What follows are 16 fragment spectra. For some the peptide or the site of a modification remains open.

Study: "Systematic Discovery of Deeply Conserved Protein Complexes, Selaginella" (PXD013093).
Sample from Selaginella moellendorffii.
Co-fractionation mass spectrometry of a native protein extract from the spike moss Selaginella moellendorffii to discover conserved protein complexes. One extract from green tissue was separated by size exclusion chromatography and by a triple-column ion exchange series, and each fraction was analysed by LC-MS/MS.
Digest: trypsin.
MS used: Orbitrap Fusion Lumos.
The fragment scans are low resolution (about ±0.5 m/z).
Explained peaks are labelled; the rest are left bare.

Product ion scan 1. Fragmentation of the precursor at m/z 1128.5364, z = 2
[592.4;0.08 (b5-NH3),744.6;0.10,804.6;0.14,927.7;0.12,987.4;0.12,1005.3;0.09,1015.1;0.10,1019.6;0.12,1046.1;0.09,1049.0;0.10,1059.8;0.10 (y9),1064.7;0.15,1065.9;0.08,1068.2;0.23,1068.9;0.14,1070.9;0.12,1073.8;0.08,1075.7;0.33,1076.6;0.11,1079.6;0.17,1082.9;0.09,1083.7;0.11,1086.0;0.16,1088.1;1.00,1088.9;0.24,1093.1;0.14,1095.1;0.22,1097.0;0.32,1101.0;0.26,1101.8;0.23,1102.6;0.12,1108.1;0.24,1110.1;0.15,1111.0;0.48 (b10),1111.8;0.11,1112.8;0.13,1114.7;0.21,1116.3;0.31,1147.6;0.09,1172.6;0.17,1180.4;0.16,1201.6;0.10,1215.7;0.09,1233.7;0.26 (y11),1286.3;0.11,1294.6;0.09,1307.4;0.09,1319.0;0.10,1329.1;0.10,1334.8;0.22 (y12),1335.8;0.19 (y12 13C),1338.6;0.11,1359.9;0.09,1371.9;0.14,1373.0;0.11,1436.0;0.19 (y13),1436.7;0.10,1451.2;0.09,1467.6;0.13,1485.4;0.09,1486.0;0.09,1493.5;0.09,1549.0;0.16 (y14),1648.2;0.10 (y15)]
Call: QFGYIVLTTSSGIM[Oxidation]DHDEAR (confidence 90%)
Calculated mass: 2255.0528 Da; Bonds covered: 7 of 19; Protein match: 40S ribosomal protein S15a (SELMODRAFT_228163, D8RPG1); Position in protein: 98-117

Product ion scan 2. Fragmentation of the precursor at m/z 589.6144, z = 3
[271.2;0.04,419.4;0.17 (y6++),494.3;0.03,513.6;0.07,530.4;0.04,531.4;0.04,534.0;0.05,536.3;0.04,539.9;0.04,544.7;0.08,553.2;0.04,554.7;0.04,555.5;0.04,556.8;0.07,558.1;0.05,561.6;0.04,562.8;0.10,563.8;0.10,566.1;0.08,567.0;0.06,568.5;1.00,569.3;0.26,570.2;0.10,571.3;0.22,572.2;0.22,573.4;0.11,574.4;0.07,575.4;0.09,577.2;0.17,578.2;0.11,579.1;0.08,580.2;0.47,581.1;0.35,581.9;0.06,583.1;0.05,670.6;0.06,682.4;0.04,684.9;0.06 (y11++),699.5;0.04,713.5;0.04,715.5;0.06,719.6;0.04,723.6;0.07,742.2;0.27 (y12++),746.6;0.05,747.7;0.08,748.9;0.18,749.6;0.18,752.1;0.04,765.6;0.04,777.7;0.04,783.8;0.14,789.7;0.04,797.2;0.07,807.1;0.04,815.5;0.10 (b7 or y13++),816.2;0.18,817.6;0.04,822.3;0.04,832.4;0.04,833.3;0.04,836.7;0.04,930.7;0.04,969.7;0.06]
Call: HM[Oxidation]NFVLGDTEEFRR (confidence 40%)

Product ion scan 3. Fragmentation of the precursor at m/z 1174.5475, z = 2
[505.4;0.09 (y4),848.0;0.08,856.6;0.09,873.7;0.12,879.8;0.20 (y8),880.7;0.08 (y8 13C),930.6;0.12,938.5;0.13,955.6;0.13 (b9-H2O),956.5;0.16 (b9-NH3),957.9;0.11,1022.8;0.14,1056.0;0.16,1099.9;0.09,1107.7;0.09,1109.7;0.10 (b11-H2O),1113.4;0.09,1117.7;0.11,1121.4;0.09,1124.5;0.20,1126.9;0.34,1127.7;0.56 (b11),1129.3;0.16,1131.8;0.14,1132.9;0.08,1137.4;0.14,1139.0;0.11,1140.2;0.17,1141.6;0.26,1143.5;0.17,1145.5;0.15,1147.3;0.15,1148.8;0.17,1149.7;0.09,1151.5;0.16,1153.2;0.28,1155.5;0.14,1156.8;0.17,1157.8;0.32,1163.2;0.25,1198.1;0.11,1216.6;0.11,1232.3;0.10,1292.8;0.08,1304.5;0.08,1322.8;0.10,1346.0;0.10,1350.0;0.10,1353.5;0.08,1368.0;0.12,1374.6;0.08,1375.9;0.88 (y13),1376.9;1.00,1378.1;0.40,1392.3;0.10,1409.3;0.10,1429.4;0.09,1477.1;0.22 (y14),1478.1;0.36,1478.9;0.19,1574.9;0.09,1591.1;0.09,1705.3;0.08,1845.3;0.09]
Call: EEESVANLTPGENVSSSISQDR (confidence 40%)

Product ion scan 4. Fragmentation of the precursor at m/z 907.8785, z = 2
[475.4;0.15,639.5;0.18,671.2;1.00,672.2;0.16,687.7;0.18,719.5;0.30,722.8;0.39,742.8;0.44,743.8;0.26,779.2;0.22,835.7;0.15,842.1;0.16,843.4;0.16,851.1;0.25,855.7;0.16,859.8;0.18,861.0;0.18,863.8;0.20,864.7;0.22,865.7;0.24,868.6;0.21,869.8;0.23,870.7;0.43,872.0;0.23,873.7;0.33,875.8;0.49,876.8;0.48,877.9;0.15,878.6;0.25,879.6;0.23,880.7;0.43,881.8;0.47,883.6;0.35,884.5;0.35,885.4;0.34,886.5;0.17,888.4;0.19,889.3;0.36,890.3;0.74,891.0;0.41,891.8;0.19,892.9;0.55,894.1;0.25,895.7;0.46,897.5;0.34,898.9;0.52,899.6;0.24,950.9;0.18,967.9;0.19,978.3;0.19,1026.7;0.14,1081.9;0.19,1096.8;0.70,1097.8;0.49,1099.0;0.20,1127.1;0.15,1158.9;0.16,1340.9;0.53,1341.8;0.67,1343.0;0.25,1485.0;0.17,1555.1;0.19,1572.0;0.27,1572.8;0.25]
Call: not identified

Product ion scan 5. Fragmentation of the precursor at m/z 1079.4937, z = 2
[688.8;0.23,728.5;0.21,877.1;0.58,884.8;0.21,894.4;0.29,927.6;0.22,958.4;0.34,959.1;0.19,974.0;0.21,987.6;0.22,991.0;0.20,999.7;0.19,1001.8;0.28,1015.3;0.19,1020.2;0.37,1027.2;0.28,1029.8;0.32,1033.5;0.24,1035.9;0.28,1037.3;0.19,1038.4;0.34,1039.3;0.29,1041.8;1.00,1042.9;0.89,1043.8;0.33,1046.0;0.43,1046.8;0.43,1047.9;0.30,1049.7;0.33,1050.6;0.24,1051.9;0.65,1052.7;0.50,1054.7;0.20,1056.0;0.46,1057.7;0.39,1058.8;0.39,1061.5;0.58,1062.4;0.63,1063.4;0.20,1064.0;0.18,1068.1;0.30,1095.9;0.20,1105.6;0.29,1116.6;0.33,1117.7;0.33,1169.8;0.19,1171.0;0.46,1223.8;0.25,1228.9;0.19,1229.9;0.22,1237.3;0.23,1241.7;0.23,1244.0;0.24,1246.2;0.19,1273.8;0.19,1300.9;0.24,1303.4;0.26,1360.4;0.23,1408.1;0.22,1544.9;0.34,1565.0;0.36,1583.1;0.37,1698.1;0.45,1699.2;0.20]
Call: unidentified

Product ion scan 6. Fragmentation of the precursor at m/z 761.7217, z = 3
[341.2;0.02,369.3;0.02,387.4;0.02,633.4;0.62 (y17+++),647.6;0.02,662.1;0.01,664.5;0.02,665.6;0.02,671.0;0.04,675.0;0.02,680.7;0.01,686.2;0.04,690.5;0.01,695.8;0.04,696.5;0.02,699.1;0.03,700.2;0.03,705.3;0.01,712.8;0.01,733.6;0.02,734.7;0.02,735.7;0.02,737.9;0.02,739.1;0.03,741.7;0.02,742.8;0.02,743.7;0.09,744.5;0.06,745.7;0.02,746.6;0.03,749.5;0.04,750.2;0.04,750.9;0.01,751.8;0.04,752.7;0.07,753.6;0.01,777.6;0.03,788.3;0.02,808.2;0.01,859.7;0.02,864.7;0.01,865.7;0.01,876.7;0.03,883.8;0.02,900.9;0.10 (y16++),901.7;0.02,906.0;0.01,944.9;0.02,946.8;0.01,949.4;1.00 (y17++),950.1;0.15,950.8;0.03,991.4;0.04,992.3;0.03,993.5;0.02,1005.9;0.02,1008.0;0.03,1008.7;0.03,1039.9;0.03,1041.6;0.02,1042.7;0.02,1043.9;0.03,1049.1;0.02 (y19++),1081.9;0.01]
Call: EGSIPPQVQGIYDQFVAAAHR (confidence 75%)

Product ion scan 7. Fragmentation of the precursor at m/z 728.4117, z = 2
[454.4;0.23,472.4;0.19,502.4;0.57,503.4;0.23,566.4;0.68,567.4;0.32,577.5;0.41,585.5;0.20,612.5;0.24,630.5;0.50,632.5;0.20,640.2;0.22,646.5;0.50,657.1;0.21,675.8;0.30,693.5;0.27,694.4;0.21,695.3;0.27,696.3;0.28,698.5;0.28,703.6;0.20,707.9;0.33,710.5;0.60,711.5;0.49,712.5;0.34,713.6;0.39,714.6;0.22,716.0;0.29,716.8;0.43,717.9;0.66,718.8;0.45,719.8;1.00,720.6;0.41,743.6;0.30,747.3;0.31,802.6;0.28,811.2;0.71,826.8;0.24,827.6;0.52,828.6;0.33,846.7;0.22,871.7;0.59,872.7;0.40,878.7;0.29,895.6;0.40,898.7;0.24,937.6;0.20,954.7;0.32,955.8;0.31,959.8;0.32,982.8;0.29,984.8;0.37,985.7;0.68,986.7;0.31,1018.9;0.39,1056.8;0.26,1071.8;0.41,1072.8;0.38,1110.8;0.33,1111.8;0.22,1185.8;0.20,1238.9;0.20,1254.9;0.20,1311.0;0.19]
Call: unknown

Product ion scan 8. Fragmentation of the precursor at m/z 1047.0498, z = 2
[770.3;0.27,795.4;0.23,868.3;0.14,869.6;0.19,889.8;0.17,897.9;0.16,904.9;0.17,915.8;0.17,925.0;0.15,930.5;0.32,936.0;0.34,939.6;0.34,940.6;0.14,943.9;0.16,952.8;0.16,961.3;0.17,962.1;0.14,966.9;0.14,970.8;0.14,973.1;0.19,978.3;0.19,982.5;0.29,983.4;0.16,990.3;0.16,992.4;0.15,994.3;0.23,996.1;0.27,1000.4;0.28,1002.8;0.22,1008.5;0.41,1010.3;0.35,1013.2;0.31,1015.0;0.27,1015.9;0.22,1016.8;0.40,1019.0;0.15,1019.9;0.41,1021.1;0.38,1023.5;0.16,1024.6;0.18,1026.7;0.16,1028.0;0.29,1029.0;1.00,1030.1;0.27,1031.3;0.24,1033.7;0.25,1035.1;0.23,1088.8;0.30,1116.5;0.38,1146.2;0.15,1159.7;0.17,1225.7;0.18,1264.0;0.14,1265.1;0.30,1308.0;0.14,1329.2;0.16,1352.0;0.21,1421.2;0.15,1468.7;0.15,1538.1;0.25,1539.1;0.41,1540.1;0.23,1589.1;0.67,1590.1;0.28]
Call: none found

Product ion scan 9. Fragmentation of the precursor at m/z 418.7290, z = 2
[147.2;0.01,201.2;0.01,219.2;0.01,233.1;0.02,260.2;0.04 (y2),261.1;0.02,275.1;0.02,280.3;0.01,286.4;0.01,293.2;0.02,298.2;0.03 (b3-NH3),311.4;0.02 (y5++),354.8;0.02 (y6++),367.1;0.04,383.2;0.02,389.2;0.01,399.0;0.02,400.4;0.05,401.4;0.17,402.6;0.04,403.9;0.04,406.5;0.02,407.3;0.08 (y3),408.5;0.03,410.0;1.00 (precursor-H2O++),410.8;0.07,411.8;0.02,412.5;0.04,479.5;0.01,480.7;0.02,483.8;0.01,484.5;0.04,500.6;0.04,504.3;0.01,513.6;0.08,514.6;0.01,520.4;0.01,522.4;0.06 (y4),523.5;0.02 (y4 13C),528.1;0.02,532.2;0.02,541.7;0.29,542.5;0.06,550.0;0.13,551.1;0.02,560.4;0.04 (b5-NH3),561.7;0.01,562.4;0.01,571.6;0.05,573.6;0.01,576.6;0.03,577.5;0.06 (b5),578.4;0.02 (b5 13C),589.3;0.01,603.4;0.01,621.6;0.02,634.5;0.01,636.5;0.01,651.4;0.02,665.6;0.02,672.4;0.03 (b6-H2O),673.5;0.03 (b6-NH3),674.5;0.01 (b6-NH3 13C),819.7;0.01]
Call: QSVDFLK (confidence 95%)
Calculated mass: 835.4440 Da; Bonds covered: 5 of 6

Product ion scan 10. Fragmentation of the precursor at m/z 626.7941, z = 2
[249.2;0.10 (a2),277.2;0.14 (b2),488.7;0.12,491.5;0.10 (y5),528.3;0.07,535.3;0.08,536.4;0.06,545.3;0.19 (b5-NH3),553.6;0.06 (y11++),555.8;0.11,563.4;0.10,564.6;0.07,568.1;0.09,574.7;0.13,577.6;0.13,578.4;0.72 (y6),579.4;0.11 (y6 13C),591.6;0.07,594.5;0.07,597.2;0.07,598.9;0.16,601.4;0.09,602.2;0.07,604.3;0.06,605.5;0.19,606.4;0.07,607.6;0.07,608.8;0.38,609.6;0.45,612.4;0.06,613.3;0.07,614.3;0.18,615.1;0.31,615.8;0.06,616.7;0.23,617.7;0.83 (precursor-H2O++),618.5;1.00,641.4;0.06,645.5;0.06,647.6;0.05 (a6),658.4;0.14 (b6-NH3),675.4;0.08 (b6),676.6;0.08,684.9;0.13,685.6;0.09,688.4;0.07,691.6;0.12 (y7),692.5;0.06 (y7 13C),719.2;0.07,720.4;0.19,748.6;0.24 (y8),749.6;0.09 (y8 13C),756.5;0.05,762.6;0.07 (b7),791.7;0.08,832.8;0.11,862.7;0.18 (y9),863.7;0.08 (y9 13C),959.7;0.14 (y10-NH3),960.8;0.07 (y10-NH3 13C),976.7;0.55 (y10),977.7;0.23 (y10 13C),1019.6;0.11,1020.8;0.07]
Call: FENNGISSDAAK (confidence 95%)
Calculated mass: 1251.5731 Da; Bonds covered: 7 of 11

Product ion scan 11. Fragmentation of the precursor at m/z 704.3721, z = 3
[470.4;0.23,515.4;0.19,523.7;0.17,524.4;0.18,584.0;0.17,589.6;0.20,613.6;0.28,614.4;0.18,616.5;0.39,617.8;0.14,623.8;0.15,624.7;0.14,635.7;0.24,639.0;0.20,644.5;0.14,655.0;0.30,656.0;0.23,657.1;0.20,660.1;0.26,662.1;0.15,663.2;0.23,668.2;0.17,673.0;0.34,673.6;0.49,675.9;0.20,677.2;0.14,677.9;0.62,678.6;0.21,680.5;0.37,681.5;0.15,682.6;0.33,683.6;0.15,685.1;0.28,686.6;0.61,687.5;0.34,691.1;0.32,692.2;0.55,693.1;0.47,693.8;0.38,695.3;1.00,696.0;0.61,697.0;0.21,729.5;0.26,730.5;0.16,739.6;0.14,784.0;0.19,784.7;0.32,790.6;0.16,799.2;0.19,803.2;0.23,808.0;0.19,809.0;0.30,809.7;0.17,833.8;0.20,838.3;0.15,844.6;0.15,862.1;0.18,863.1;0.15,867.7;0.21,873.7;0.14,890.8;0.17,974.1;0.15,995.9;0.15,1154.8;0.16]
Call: not identified

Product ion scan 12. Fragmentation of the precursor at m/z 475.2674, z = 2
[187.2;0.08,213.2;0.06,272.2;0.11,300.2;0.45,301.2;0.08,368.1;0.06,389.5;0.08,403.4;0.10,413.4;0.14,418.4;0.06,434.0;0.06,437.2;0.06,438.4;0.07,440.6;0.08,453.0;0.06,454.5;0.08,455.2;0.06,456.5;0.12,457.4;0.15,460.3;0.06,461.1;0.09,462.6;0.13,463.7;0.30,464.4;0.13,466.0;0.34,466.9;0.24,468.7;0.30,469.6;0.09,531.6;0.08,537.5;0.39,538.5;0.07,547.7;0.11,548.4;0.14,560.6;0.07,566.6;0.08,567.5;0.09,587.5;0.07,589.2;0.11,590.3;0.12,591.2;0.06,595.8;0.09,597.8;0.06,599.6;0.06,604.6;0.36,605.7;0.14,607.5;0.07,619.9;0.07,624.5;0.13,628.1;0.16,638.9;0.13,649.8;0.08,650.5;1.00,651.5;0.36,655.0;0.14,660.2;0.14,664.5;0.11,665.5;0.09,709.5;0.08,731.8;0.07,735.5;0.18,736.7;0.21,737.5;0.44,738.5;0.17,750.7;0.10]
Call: unidentified

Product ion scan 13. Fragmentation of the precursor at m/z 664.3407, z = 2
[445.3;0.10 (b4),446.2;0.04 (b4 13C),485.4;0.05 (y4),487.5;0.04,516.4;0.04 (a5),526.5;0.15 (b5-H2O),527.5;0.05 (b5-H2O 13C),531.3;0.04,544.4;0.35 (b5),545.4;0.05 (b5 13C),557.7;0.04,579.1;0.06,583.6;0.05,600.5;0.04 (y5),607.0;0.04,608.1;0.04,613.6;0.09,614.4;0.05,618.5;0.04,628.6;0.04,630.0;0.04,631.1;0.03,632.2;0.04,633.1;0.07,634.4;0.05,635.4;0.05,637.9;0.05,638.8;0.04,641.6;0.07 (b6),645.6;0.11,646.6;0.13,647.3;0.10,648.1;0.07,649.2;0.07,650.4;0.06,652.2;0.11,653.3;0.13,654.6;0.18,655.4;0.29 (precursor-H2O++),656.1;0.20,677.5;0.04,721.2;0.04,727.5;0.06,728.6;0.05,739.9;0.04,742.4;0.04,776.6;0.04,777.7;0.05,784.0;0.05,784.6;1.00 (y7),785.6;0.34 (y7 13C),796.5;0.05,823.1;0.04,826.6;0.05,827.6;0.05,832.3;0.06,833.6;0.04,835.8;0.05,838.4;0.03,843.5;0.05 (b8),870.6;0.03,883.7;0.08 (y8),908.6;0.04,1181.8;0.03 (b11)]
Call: VDTEVPSDPQLK (confidence 85%)
Calculated mass: 1326.6667 Da; Bonds covered: 6 of 11

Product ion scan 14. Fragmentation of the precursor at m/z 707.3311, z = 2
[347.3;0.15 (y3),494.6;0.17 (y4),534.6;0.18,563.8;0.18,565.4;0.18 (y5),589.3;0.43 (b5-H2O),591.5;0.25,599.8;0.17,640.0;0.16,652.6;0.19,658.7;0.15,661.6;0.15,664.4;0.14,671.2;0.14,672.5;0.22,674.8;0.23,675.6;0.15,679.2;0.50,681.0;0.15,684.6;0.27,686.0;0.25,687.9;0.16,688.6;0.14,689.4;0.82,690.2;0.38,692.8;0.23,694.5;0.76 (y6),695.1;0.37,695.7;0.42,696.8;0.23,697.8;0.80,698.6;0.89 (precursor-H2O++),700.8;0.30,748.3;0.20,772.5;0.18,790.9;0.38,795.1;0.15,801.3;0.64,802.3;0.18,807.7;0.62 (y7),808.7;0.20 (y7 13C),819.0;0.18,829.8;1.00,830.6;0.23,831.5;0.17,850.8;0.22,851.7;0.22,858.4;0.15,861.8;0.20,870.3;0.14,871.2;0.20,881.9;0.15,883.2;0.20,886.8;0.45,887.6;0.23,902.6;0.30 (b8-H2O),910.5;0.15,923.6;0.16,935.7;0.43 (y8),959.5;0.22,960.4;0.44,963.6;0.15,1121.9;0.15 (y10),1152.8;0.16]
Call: EYGEQIEAFAEK (confidence 90%)
Calculated mass: 1412.6460 Da; Bonds covered: 7 of 11

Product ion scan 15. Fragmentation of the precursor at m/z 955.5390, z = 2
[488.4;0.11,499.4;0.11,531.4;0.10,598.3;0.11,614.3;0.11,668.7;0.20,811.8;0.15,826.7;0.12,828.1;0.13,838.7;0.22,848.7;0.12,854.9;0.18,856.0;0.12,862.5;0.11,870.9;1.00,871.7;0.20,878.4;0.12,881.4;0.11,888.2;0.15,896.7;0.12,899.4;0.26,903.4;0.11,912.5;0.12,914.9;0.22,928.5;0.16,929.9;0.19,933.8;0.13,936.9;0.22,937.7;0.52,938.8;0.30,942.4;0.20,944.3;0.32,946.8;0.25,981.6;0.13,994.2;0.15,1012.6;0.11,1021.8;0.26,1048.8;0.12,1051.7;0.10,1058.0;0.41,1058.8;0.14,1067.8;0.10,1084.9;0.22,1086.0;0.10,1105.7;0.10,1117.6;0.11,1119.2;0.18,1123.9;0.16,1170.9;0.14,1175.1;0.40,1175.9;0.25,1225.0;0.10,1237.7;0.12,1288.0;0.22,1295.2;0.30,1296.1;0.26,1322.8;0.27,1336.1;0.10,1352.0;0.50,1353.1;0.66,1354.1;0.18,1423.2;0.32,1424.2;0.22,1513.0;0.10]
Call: not identified

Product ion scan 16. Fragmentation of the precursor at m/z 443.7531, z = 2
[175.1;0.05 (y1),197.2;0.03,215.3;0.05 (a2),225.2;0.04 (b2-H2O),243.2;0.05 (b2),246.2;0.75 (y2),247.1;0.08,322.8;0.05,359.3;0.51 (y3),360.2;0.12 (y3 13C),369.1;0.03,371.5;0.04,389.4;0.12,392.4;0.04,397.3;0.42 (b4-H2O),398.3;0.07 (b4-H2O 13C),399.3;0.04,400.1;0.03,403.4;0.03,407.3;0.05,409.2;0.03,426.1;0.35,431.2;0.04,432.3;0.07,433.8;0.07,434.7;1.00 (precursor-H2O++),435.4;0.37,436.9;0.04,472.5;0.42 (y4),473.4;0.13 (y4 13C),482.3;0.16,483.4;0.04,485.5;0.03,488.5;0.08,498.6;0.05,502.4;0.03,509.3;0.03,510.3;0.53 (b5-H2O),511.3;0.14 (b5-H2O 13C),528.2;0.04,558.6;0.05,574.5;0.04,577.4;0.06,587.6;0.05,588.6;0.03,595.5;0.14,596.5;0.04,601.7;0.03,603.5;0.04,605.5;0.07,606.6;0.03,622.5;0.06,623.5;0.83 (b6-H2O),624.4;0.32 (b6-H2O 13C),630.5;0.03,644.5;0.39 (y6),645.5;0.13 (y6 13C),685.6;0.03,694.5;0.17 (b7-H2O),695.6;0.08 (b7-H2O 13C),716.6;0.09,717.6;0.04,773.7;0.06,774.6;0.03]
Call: EIGDLIAR (confidence 90%)
Calculated mass: 885.4920 Da; Bonds covered: 5 of 7